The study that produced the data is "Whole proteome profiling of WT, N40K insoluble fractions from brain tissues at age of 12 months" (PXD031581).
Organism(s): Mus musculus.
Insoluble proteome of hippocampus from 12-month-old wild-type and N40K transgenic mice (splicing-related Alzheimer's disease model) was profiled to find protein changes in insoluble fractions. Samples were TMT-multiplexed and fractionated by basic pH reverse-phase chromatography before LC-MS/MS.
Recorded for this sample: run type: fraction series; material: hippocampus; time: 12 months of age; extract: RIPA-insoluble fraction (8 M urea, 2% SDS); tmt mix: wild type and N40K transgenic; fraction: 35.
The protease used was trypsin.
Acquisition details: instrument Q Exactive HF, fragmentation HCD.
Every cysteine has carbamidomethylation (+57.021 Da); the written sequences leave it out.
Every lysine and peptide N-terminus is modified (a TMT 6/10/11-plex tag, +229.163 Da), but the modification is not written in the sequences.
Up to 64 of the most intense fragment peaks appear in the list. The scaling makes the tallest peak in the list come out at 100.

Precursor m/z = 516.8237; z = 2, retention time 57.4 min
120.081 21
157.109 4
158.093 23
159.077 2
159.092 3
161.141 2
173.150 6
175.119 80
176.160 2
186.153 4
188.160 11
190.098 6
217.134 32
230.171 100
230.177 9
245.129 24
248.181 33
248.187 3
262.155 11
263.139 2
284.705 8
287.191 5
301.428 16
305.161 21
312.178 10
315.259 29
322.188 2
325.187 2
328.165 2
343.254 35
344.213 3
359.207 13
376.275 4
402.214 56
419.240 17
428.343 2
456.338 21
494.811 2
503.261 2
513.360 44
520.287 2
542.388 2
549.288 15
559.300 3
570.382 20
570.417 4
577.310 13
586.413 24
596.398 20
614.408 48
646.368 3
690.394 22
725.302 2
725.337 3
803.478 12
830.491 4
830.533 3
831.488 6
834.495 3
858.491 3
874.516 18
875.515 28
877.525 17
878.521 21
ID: LLGTPFR
Posterior probability: 99%
PTMs: only the fixed ones | Monoisotopic mass: 1031.6331 Da | Precursor error: -0.2 ppm | Explained intensity: 67% | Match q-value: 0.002 | Neutral mass: 1031.633 Da
Ions assigned:
ion	m/z
y1	175.119
y2	322.188
y3	419.240
y4	520.287
y5	577.310
y6	690.394
b1	343.254
b2	456.338
b3	513.360
b4	614.408
y1-H2O	157.109
y1-NH3	158.093
y2-NH3	305.161
y3-NH3	402.214
y4-NH3	503.261
y5-H2O	559.300
b4-H2O	596.398
a1	315.259
a2	428.343
a4	586.413
int. GT	159.077
int. PF-CO	217.134
int. PF	245.129
immonium F	120.081
tag ion	230.171